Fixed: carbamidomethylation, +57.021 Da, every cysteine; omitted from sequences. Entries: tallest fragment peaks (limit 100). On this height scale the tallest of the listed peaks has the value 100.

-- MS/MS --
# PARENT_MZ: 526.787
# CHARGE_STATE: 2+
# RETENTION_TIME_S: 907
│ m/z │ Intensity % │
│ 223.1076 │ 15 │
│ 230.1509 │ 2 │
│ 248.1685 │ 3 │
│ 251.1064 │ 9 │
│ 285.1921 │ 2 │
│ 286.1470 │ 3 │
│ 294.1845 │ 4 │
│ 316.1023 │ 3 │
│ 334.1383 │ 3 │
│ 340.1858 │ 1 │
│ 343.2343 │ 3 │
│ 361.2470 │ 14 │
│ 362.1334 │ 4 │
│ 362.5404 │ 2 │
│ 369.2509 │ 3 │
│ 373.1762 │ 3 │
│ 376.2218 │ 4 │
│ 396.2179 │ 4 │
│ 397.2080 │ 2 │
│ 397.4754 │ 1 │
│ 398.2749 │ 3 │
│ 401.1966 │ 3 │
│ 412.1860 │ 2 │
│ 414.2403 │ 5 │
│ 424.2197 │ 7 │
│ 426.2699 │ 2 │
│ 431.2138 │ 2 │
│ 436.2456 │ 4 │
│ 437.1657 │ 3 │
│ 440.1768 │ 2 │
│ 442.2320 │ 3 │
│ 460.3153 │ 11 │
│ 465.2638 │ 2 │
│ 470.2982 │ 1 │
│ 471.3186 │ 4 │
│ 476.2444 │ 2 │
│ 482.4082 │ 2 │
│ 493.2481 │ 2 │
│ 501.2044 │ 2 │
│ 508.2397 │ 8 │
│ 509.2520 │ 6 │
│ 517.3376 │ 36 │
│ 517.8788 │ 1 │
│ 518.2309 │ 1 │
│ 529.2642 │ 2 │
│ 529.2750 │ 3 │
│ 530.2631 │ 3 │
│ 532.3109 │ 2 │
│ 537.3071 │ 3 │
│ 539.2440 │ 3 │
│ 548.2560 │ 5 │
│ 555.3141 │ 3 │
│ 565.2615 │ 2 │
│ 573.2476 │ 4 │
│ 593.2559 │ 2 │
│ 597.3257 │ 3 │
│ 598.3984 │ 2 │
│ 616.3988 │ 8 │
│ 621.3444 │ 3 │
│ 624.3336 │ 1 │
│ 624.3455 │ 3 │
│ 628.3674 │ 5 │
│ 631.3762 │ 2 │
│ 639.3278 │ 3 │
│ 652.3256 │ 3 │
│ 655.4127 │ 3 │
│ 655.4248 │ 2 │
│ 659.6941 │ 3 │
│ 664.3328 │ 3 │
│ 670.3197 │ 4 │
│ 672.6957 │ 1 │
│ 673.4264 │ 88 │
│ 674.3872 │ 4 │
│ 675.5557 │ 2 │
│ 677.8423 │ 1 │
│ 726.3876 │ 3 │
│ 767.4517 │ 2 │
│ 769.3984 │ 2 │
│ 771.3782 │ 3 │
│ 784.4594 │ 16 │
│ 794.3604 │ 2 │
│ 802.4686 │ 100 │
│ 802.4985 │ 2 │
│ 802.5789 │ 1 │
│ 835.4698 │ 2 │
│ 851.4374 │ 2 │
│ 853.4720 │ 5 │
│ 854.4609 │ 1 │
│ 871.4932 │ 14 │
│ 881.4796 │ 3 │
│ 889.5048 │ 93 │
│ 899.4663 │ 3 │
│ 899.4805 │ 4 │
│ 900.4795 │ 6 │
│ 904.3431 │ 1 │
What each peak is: y3+ +LTK at 361.2470; y4+ +V at 460.3153; y5+ +G at 517.3376; y6+ +V at 616.3988; y7+ +G at 673.4264; y8+ +E at 802.4686; y9+ +S at 889.5048; b2+ +YS at 251.1064; b4+ +EG at 437.1657; b6+ +VG at 593.2559; y2-H2O+ at 230.1509; y3-H2O+ at 343.2343; y6-H2O+ at 598.3984; y7-H2O+ at 655.4127; y8-H2O+ at 784.4594; y9-H2O+ at 871.4932; y9-H2O++ at 436.2456; b3-H2O+ at 362.1334; b5-H2O+ at 518.2309; a2+ at 223.1076; a6+ at 565.2615; int. VGVL at 369.2509; int. SEGV at 373.1762
Assignment: YSEGVGVLTK 99%
Matched intensity: 68%
Bonds covered: 7 of 9
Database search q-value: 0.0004

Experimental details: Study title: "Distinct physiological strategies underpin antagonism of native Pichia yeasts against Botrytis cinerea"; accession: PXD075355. The study covers Pichia kudriavzevii and Pichia kluyveri. Recorded for this sample: material: cells from culture; treatment: mono-culture. Proteolysis was carried out with trypsin. Acquisition was done on timsTOF Pro.